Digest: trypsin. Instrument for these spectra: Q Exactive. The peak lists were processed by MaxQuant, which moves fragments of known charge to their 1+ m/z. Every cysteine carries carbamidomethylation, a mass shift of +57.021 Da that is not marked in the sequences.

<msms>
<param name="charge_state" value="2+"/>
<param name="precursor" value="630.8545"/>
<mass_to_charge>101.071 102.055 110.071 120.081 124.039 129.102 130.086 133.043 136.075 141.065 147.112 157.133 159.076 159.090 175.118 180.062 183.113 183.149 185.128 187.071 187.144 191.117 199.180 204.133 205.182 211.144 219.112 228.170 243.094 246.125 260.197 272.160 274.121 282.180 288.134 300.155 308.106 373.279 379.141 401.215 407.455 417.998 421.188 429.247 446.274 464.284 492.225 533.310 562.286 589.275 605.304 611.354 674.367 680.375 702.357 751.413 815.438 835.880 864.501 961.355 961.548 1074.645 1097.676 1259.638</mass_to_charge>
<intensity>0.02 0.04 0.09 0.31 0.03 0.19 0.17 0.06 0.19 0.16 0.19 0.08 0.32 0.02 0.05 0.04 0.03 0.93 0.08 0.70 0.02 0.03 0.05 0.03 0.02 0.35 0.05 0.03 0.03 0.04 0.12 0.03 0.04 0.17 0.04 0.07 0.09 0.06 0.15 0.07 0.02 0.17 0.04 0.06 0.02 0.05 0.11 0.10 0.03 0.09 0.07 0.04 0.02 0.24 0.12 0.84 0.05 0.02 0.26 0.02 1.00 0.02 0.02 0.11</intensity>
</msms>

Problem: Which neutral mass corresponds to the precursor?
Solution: Evaluating 2 × (m/z − 1.00728) gives 1259.694 Da.

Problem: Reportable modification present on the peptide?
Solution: No, none.

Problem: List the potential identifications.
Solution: GELPIAFCILK
Estimated probability: 0.99

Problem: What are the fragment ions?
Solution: 961.55 -> y8 | 183.15 -> int(LP-CO) | 751.41 -> y6 | 187.07 -> b2 | 211.14 -> int(LP) | 159.08 -> a2 | 120.08 -> imm F | 864.50 -> y7 | 680.38 -> y5 | 147.11 -> y1 | 129.10 -> y1-H2O | 282.18 -> int(PIA) | 130.09 -> y1-NH3 | 379.14 -> int(AFC) | 702.36 -> int(PIAFCI) | 260.20 -> y2 | 492.23 -> int(IAFC) | 533.31 -> y4 | 308.11 -> int(FC) | 589.28 -> int(PIAFC) | 185.13 -> int(IA) | 157.13 -> int(IA-CO) | 300.16 -> b3 | 133.04 -> imm C(cam) | 373.28 -> y3 | 429.25 -> int(PIAF) | 219.11 -> int(AF) | 274.12 -> int(CI) | 102.06 -> imm E | 246.13 -> int(CI-CO) | 421.19 -> int(FCI) | 272.16 -> a3 | 191.12 -> int(AF-CO) | 1074.65 -> y9

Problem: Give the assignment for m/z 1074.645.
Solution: Identity of m/z 1074.645: y9 - the last 9 residues (LPIAFCILK), charge 1+.

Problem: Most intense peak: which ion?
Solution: m/z 961.548 = y8; the last 8 residues (PIAFCILK), charge 1+.

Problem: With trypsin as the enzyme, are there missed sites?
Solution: None present.